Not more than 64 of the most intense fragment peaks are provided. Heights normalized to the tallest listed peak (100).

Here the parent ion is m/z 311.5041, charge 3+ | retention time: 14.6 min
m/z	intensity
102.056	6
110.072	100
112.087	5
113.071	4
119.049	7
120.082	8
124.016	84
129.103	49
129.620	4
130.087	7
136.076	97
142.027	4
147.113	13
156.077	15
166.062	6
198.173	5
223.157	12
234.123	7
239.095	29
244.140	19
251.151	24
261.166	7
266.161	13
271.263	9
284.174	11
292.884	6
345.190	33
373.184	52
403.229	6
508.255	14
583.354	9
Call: RSEYLHK
Estimated probability: 95%
Theoretical neutral mass: 931.4876 Da | Mass error: +3.1 ppm | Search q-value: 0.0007 | Precursor neutral mass: 931.490 Da
Identified fragments:
mz,ion
102.056,immonium E
110.072,immonium H
112.087,immonium R-NH3
129.103,y1-H2O
130.087,y1-NH3
136.076,immonium Y
147.113,y1
223.157,internal-LH-CO
244.140,b2
251.151,internal-LH
266.161,y2-H2O
284.174,y2
345.190,y5++
373.184,b3

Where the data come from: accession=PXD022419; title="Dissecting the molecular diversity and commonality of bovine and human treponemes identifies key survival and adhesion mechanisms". Recorded for this sample: material: cell pellet. Protein digestion was performed with trypsin. Acquired on Q Exactive.